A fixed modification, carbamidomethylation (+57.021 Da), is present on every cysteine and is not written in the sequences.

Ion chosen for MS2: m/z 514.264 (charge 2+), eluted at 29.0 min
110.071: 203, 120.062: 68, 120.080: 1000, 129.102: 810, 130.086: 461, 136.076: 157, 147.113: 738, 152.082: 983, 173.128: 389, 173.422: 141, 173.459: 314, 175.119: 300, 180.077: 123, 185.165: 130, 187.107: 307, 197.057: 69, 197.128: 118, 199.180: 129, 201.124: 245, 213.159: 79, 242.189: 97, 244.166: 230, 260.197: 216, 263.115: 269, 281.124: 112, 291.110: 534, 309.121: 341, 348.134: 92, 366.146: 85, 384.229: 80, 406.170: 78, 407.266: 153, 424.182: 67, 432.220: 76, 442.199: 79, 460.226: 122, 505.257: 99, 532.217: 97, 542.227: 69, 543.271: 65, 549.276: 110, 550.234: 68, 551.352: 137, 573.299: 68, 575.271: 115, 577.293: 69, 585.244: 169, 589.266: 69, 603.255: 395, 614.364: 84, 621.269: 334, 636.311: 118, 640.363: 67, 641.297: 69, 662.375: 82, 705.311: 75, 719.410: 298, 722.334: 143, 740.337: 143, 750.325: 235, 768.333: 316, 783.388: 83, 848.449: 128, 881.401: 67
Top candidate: (ac)-HEGPSAFLK [0.85]
Chemical formula: C47H70N12O14; Cleavages seen: 7 of 8; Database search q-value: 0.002; Protein match: Mitochondrial glutamate carrier 1 (Slc25a22, Q9D6M3); Location: 278-286; Observed mass: 1026.513 Da; Order taken from the database: P4-S5
Fragment annotation: 120.080 imm(F) | 152.082 a1 | 129.102 y1-H2O | 147.113 y1 | 291.110 b2-H2O | 130.086 y1-NH3 | 603.255 b6-H2O | 309.121 b2 | 621.269 b6 | 768.333 b7 | 719.410 y7 | 750.325 b7-H2O | 260.197 y2 | 110.071 imm(H) | 407.266 y3 | 740.337 a7 | 848.449 y8 | 180.077 b1 | 281.124 a2 | 505.257 parent-H2O++ | 242.189 y2-H2O | 532.217 b5-H2O | 348.134 b3-H2O | 366.146 b3 | 662.375 y6 | 550.234 b5 | 881.401 b8

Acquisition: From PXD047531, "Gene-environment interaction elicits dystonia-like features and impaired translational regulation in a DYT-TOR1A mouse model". The sample was obtained from Mus musculus. Experimental condition: material: cerebral cortex; treatment: naive (no nerve injury); fraction: 5. Peptides were produced with trypsin as the protease. Measured on Orbitrap Fusion (HCD).